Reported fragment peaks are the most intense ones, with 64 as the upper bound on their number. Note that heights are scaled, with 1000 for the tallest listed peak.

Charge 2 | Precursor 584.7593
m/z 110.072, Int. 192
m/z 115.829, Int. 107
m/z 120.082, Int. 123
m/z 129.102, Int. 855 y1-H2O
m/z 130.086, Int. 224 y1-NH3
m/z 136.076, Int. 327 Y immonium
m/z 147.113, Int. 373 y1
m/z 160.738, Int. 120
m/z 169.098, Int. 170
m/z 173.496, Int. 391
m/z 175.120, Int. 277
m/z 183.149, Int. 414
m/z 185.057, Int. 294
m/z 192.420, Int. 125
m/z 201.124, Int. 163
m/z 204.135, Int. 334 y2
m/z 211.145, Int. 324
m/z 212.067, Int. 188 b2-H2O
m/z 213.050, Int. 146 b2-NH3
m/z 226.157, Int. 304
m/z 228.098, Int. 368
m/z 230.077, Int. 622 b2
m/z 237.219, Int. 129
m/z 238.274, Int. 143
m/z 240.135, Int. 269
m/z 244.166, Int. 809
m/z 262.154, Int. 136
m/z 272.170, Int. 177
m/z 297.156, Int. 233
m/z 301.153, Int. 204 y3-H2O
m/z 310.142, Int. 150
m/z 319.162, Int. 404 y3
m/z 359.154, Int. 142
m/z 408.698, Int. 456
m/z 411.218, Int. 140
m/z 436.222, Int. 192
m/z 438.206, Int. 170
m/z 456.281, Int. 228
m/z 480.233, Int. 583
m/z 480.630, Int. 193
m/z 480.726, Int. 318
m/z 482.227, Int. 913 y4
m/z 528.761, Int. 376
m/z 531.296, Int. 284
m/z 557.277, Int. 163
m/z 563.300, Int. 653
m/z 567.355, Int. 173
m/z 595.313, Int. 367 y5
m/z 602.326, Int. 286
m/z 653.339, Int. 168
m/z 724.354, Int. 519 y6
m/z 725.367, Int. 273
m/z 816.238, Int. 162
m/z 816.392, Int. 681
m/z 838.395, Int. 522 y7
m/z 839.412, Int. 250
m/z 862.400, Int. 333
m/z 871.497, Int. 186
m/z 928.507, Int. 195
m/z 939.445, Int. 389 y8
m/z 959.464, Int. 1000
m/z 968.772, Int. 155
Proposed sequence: DNTNEIYS[+27.9949]GK, 0.90
PTMs: formylation on S8; Chemical formula: C48H73N13O21; Calculated monoisotopic mass: 1167.5044 Da; Error: -0.3 ppm; Intensity explained: 33%; Cleavages seen: 8 of 9; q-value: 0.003; Taxon: Homo sapiens

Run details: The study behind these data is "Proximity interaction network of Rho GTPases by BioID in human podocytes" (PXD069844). The material is from Homo sapiens. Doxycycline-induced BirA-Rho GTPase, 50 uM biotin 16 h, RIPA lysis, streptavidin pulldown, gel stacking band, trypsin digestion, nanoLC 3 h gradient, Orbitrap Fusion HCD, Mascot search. Recorded for this sample: material: immortalized podocytes, streptavidin pulldown; treatment: BioID bait Rac1; genotype: nucleotide-free mutant. The proteins were cleaved with trypsin. Spectra from Orbitrap Fusion.